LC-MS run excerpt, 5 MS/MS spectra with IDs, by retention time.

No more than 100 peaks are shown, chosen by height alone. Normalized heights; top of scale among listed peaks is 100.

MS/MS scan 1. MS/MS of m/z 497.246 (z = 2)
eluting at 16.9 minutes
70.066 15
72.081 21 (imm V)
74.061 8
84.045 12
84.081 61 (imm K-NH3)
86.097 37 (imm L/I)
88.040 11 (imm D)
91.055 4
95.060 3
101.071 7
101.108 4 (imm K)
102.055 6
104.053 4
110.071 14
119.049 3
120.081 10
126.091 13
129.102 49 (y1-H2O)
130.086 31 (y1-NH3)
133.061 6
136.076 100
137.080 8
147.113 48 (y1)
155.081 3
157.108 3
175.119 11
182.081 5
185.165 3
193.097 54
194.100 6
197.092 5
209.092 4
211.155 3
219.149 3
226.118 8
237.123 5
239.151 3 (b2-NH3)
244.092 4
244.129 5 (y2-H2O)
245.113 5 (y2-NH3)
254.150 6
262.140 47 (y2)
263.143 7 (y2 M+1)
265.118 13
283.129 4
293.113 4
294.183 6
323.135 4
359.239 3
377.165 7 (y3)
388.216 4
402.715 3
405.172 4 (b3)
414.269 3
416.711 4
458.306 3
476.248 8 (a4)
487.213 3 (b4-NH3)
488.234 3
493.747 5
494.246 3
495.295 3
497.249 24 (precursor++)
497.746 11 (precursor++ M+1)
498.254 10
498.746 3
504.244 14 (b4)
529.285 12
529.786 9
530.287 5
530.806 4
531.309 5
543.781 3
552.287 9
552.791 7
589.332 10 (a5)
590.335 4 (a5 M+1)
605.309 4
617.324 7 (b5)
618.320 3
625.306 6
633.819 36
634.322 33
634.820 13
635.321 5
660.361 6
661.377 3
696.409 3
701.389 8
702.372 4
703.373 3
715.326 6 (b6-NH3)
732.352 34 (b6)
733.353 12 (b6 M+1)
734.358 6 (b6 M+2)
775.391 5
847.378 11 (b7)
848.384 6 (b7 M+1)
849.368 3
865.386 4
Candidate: RVC[+45.9877]VLDDK (90%)
Source protein: Tequila, isoform G (teq, Q9VSU2)
Organism: Drosophila melanogaster
Measured neutral mass: 992.477 Da

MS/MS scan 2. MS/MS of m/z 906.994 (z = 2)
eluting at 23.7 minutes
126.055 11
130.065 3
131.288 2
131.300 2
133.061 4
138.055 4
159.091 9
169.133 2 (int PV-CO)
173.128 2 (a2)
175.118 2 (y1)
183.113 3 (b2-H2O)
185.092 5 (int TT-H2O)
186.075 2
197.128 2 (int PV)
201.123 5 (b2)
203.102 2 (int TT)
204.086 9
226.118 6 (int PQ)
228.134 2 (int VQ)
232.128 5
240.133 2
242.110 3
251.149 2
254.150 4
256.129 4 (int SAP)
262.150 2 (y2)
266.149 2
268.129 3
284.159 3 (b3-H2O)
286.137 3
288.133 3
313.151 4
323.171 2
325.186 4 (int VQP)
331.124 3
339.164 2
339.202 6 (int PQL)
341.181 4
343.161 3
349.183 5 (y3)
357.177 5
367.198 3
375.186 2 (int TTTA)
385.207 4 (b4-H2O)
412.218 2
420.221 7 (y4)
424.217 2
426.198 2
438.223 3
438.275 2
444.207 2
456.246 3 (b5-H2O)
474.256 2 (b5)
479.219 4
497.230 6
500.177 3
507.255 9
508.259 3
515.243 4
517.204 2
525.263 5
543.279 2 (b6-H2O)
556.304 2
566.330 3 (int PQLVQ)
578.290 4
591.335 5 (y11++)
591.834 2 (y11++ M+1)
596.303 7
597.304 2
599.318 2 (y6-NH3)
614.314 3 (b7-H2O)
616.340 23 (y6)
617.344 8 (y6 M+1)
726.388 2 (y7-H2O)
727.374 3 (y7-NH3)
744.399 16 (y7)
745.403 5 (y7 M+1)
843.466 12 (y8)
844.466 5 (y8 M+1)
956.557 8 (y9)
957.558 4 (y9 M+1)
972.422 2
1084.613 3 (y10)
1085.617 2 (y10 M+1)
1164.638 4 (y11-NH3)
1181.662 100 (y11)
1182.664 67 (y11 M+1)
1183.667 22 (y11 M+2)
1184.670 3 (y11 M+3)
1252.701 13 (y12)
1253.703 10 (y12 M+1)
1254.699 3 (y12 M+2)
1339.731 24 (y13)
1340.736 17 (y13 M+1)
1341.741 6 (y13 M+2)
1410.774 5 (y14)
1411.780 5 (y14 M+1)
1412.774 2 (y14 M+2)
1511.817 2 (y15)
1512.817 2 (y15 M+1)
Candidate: VTTTASAPQLVQPVASSR (99%)
Chemical formula: C77H133N23O27
Bonds covered: 15 of 17
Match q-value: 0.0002
Source protein: Fondue, isoform B (fon, Q9VIX7)
Organism: Drosophila melanogaster
Measured neutral mass: 1811.973 Da

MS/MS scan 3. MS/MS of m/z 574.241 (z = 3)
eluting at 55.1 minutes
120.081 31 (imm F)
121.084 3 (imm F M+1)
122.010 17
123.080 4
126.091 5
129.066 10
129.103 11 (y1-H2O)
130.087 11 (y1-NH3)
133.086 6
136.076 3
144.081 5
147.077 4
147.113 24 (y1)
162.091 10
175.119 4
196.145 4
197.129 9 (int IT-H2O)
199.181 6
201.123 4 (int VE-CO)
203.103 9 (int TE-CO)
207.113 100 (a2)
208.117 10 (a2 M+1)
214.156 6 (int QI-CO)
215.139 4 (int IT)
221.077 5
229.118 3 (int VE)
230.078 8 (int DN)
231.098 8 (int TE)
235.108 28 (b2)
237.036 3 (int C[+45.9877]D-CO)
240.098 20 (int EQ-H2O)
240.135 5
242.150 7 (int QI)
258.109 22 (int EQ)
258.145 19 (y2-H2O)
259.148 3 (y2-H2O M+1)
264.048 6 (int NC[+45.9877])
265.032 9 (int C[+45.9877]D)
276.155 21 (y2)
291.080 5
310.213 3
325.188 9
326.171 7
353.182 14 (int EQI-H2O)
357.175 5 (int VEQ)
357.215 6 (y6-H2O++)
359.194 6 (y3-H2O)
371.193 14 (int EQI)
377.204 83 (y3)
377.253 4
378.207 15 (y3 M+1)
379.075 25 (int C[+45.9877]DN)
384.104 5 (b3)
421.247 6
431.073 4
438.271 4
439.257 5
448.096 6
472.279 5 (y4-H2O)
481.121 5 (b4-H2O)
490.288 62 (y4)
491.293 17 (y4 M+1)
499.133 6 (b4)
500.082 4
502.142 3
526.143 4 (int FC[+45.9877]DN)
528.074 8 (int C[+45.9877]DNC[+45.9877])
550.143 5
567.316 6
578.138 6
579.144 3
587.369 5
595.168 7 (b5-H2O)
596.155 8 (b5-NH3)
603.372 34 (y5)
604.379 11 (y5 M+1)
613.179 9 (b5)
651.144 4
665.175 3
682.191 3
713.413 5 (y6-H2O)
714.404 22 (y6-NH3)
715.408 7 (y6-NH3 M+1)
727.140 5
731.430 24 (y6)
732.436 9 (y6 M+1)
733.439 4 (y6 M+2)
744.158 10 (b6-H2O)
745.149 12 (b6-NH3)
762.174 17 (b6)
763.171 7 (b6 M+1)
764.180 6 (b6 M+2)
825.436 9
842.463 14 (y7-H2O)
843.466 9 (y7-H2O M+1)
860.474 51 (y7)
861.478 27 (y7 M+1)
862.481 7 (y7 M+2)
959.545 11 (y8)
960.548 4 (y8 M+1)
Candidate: SFC[+45.9877]DNC[+45.9877]VEQIITEK (90%)
Measured neutral mass: 1719.701 Da

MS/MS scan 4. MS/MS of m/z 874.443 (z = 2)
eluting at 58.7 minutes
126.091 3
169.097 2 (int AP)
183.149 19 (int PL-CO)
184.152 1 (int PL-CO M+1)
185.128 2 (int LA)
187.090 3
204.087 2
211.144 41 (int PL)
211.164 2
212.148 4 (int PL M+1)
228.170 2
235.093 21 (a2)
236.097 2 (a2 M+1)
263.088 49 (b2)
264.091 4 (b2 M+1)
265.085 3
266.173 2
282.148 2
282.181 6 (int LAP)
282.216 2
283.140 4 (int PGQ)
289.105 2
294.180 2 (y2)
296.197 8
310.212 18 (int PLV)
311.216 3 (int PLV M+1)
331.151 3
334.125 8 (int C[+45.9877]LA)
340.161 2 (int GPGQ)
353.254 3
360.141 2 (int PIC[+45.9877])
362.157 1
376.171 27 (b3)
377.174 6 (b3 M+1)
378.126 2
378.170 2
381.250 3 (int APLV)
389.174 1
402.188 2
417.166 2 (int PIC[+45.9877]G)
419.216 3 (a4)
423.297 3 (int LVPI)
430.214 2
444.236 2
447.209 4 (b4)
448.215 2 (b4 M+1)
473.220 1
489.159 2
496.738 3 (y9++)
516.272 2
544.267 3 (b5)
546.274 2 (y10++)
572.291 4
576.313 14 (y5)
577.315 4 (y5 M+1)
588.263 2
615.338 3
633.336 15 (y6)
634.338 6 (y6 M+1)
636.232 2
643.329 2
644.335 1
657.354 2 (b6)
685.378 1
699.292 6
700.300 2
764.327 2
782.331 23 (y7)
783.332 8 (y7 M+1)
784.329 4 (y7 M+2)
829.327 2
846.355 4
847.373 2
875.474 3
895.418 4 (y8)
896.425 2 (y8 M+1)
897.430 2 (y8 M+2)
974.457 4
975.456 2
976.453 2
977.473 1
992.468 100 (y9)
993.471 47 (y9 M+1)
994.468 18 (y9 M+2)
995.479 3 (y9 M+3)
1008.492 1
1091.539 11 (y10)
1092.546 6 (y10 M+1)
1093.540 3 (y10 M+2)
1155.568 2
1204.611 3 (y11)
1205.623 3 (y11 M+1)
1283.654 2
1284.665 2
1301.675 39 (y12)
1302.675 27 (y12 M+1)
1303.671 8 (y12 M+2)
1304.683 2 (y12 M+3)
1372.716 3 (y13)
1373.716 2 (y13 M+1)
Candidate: LC[+45.9877]LAPLVPIC[+45.9877]GPGQFK (90%)
Source protein: Hemolectin (Hml, Q9U5D0)
Organism: Drosophila melanogaster
Measured neutral mass: 1746.871 Da

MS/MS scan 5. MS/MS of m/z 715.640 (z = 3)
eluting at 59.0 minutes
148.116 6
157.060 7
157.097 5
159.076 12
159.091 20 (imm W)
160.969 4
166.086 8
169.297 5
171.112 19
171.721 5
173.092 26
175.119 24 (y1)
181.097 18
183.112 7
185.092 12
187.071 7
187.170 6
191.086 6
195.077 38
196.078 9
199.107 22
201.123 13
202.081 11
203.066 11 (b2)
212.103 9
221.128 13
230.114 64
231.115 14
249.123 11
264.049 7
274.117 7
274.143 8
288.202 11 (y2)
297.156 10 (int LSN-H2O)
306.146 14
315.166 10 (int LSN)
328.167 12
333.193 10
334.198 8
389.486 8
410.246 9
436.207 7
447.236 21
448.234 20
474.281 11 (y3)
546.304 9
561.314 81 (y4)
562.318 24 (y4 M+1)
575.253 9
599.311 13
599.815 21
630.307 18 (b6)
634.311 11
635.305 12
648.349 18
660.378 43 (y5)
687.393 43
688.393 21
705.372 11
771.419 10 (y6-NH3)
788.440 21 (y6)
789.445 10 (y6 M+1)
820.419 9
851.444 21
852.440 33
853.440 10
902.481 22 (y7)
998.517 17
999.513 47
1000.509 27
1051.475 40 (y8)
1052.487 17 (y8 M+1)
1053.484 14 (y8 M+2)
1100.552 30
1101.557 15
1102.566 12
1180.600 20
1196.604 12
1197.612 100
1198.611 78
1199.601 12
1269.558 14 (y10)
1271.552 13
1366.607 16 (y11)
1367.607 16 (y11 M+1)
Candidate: SDLSNLC[+45.9877]PSMC[+45.9877]NQVSWLR (90%)
Source protein: GH20802p (Dmel\CG2233, Q9W3L4)
Organism: Drosophila melanogaster
Measured neutral mass: 2143.898 Da

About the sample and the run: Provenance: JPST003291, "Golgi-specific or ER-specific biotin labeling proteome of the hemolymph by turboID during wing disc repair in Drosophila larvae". Derived from Drosophila melanogaster. Sample details: material: larval hemolymph; genotype: fat body Mgat2-V5-TurboID (Golgi-targeted); treatment: wing disc ablation. The digesting enzyme was trypsin. Peptides were fragmented with HCD and the spectra were recorded on Q Exactive.